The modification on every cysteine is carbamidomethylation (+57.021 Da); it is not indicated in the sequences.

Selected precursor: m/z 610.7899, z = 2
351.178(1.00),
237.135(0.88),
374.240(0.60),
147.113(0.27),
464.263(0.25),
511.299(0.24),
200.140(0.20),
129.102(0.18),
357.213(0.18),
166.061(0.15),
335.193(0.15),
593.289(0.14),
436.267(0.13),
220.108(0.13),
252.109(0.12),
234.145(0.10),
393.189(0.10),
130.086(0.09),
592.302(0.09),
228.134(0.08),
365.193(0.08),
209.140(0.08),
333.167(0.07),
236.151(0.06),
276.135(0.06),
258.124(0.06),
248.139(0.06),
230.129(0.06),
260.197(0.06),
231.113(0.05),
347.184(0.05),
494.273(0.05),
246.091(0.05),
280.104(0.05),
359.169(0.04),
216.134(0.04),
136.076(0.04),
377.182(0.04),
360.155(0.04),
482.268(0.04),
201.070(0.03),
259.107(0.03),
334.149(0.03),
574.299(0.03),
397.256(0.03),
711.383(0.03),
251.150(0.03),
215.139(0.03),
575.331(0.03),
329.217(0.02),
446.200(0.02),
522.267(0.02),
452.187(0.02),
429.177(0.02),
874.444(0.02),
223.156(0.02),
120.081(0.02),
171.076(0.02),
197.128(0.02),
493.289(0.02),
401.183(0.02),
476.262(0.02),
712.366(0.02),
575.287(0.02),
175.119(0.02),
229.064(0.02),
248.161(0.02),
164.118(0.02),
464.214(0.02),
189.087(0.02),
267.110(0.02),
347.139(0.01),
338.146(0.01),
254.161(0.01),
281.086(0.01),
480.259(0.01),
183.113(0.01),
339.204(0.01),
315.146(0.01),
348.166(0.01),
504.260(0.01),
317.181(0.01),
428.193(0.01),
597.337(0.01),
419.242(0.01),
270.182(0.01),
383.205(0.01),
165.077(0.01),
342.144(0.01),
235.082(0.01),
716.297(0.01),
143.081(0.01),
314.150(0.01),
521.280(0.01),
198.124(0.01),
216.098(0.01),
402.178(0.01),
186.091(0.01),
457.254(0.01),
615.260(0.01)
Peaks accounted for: 129.102 [y1-H2O] | 130.086 [y1-NH3] | 136.076 [immonium Y] | 147.113 [y1] | 229.064 [b2-NH3] | 246.091 [b2] | 260.197 [y2] | 347.139 [b3] | 397.256 [y3] | 597.337 [y5] | 711.383 [y6] | 874.444 [y7]
Top candidate: MNTYNAEHIK
Estimated probability: 90%
Modified residues: none
Formula: C52H81N15O17S
Calculated mass: 1219.5656 Da
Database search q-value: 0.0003
Protein's organism: Treponema denticola
Measured neutral mass: 1219.565 Da

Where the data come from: Sample origin: Treponema denticola ATCC 35405. Recorded for this sample: strain: ATCC 35405. Proteolysis was carried out with trypsin. The fragmentation method was HCD, and the measurements were made on Q Exactive.